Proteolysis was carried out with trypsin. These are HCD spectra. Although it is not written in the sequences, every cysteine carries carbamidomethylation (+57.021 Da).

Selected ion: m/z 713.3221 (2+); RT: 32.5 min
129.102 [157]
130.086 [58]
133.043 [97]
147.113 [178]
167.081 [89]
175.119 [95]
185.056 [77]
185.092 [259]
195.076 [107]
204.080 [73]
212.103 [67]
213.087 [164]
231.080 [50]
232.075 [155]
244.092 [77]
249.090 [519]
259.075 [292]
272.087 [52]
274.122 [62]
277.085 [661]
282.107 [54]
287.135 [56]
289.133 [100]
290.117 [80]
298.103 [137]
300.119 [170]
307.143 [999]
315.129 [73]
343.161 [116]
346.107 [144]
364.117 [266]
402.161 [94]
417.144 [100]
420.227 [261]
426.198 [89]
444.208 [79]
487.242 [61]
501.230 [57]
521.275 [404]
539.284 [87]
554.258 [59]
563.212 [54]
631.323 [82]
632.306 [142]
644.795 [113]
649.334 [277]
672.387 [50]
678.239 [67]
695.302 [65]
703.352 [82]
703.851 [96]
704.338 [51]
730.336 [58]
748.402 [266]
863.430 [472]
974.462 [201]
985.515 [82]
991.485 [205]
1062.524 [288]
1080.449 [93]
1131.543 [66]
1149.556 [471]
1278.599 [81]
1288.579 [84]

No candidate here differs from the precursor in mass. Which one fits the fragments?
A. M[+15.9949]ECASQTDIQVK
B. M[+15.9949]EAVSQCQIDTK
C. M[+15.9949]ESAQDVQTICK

M[+15.9949]ESAQDVQTICK, labeled C.

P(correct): 0.99
Labelled peaks: 129.10 = y1-H2O | 130.09 = y1-NH3 | 133.04 = imm. C(cam) | 147.11 = y1 | 213.09 = b2-CH4SO | 244.09 = int QD | 249.09 = a2 | 259.08 = b2-H2O | 274.12 = int IC | 277.09 = b2 | 287.14 = int SAQ | 289.13 = y2-H2O | 290.12 = y2-NH3 | 300.12 = b3-CH4SO | 307.14 = y2 | 315.13 = int AQD | 343.16 = int QDV | 346.11 = b3-H2O | 364.12 = b3 | 402.16 = int SAQD | 417.14 = b4-H2O | 420.23 = y3 | 444.21 = int DVQT | 487.24 = y8-H2O²⁺ | 521.28 = y4 | 563.21 = b5 | 631.32 = y5-H2O | 632.31 = y5-NH3 | 649.33 = y5 | 678.24 = b6 | 748.40 = y6 | 863.43 = y7 | 974.46 = y8-NH3 | 991.49 = y8 | 1062.52 = y9 | 1131.54 = y10-H2O | 1149.56 = y10 | 1278.60 = y11